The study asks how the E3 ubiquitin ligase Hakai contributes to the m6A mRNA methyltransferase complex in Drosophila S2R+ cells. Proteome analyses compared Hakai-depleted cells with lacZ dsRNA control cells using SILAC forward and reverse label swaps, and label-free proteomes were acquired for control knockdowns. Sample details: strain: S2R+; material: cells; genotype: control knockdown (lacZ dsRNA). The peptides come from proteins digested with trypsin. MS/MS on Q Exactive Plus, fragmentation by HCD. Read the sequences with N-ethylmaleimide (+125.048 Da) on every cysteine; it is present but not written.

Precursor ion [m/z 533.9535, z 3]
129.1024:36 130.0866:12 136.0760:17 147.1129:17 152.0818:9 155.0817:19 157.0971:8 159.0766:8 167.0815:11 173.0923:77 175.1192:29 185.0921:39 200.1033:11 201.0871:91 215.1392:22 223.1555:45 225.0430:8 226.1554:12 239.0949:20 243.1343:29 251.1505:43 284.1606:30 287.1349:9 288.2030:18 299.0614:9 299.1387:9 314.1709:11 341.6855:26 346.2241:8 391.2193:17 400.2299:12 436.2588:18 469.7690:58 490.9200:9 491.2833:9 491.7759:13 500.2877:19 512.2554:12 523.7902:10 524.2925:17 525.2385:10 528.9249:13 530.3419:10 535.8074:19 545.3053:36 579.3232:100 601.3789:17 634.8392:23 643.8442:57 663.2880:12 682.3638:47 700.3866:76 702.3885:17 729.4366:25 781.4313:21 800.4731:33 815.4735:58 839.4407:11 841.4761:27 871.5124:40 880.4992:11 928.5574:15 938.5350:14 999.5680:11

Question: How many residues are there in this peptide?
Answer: 15 residues.

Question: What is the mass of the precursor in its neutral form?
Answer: 1598.839 Da, where the mass equals 3 times (m/z − 1.00728).

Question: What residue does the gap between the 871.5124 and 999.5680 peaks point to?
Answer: A residue mass of 128.0586, that of glutamine (Q), matches the observed gap of 128.0556.

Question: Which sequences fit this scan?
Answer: AELESAQAAQAQVKR
Reliability: 99%

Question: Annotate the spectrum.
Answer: 159.0766 is internal-SA; 173.0923 is a(2); 175.1192 is y(1); 200.1033 is internal-AQ; 201.0871 is b(2); 215.1392 is internal-EL-CO; 243.1343 is internal-EL; 287.1349 is internal-SAQ; 314.1709 is b(3); 436.2588 is y(8)++; 491.7759 is y(9)-NH3++; 500.2877 is y(9)++; 530.3419 is y(4); 535.8074 is y(10)++; 579.3232 is y(11)++; 601.3789 is y(5); 634.8392 is y(12)-H2O++; 643.8442 is y(12)++; 700.3866 is y(13)++; 729.4366 is y(6); 800.4731 is y(7); 871.5124 is y(8); 999.5680 is y(9)

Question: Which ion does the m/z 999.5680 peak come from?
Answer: Ion: y(9). m/z: 999.5680. Corresponds to the last 9 residues (QAAQAQVKR), charge 1+.

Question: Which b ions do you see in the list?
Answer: b2 and b3.

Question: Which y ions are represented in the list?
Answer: y1, y4, y5, y6, y7, y8, y9, y10, y11, y12 and y13.